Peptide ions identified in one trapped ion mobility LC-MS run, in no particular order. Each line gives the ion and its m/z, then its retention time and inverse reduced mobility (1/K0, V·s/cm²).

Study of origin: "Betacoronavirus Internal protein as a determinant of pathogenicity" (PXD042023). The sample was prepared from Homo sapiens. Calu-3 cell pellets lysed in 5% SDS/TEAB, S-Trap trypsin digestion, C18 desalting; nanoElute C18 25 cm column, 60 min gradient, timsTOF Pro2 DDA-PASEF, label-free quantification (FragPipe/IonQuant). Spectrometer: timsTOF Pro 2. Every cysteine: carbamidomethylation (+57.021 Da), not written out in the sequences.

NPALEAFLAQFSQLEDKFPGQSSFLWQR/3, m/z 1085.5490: 57.0 min, 1/K0 1.169
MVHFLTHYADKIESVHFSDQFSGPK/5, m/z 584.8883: 38.7 min, 1/K0 0.924
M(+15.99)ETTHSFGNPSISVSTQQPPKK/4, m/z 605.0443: 22.1 min, 1/K0 0.920
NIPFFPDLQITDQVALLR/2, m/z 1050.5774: 55.8 min, 1/K0 1.221
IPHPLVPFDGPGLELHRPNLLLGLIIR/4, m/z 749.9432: 51.1 min, 1/K0 0.981
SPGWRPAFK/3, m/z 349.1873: 21.1 min, 1/K0 0.730
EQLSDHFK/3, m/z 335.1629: 15.1 min, 1/K0 0.692
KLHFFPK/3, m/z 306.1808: 15.9 min, 1/K0 0.682
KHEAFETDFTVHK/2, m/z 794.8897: 18.0 min, 1/K0 1.038
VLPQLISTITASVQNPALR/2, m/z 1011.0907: 51.5 min, 1/K0 1.311
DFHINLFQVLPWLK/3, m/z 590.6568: 56.7 min, 1/K0 0.871
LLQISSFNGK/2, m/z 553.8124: 33.1 min, 1/K0 0.894
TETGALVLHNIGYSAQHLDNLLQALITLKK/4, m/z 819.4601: 53.9 min, 1/K0 1.058
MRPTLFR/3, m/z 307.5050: 19.5 min, 1/K0 0.696
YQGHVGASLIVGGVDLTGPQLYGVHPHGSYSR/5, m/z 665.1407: 39.6 min, 1/K0 0.953
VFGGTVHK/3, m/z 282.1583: 8.5 min, 1/K0 0.663
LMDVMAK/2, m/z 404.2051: 23.2 min, 1/K0 0.778
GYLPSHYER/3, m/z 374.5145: 17.0 min, 1/K0 0.735
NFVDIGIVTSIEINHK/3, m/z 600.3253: 45.2 min, 1/K0 0.938
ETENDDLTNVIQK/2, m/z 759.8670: 29.5 min, 1/K0 1.022
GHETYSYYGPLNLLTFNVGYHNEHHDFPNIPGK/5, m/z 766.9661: 44.6 min, 1/K0 1.030
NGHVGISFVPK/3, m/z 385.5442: 24.0 min, 1/K0 0.757
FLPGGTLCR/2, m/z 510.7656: 26.9 min, 1/K0 0.861
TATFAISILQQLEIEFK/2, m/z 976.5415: 57.9 min, 1/K0 1.194
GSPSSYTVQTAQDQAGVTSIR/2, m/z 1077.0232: 30.8 min, 1/K0 1.199
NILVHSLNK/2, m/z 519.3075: 18.0 min, 1/K0 0.866
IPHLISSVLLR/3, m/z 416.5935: 39.7 min, 1/K0 0.755
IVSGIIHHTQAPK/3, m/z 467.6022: 14.2 min, 1/K0 0.790
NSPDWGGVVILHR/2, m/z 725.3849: 36.3 min, 1/K0 1.034
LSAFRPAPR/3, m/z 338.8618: 15.7 min, 1/K0 0.714
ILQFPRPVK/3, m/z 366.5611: 27.8 min, 1/K0 0.685
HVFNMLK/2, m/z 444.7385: 21.1 min, 1/K0 0.842
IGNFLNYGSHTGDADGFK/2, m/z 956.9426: 35.1 min, 1/K0 1.173
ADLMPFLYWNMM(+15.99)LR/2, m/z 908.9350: 54.6 min, 1/K0 1.131
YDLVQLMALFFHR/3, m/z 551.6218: 57.5 min, 1/K0 0.863
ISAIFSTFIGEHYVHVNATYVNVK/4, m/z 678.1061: 44.8 min, 1/K0 1.004
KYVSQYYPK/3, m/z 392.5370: 15.4 min, 1/K0 0.750
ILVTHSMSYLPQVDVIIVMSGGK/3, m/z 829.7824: 50.7 min, 1/K0 1.102
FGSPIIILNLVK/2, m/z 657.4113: 52.0 min, 1/K0 0.956
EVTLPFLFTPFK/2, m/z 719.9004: 54.6 min, 1/K0 0.992
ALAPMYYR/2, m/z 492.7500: 27.0 min, 1/K0 0.857
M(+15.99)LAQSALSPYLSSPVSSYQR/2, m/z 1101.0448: 41.3 min, 1/K0 1.232
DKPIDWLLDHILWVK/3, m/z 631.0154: 54.8 min, 1/K0 0.908
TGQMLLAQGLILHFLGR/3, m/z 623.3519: 53.9 min, 1/K0 0.916
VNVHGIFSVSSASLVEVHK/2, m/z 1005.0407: 37.9 min, 1/K0 1.294
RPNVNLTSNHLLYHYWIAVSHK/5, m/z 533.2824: 36.4 min, 1/K0 0.817
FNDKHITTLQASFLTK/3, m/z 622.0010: 32.8 min, 1/K0 0.878
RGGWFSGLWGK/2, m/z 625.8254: 40.0 min, 1/K0 0.944
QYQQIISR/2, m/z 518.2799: 18.8 min, 1/K0 0.868
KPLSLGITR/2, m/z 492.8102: 20.6 min, 1/K0 0.855
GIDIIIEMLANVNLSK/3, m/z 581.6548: 58.5 min, 1/K0 0.856
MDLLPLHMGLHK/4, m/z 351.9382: 38.4 min, 1/K0 0.744
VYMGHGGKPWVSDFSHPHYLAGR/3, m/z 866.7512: 29.3 min, 1/K0 1.064
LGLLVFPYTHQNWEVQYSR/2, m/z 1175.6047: 46.7 min, 1/K0 1.307
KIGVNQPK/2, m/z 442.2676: 10.9 min, 1/K0 0.803
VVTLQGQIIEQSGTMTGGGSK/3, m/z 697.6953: 36.7 min, 1/K0 0.973
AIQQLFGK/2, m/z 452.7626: 28.7 min, 1/K0 0.806
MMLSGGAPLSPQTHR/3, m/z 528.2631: 26.8 min, 1/K0 0.853
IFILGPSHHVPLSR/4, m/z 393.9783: 31.2 min, 1/K0 0.762
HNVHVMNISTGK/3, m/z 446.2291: 13.9 min, 1/K0 0.808
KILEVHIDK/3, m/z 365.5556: 18.2 min, 1/K0 0.737
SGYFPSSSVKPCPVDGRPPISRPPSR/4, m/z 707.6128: 28.2 min, 1/K0 0.949